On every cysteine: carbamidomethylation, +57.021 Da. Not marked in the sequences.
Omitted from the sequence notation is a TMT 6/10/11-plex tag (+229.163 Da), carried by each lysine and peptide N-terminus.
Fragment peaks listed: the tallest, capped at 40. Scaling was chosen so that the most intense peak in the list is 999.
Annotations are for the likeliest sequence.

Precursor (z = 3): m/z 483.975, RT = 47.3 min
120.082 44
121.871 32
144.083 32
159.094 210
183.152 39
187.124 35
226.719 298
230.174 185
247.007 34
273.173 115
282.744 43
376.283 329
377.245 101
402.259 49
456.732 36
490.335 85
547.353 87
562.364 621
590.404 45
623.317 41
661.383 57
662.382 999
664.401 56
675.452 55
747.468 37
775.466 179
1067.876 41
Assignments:
mz,ion
376.283,y1
562.364,y2
675.452,y3
377.245,b1
490.335,b2
547.353,b3
662.382,b4
775.466,b5
273.173,y2-NH3^2+
747.468,a5
120.082,imm. F
159.094,imm. W
230.174,whole tag
Interpretation: FLGDIIWK
Est. probability: 99%
Competing matches: nothing close
Modified residues: only the fixed ones | Formula: C66[13C]8H114N12[15N]2O15 | Calculated monoisotopic mass: 1448.8797 Da | Bond coverage: 7 of 7 | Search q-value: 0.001 | Neutral mass: 1448.903 Da | Order taken from the database: none

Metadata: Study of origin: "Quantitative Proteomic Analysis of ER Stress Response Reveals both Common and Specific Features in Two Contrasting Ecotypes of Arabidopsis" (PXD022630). Sample species: Arabidopsis thaliana. The sample: material: whole seedlings. Enzyme used for proteolysis: trypsin. Setup: Q Exactive, HCD.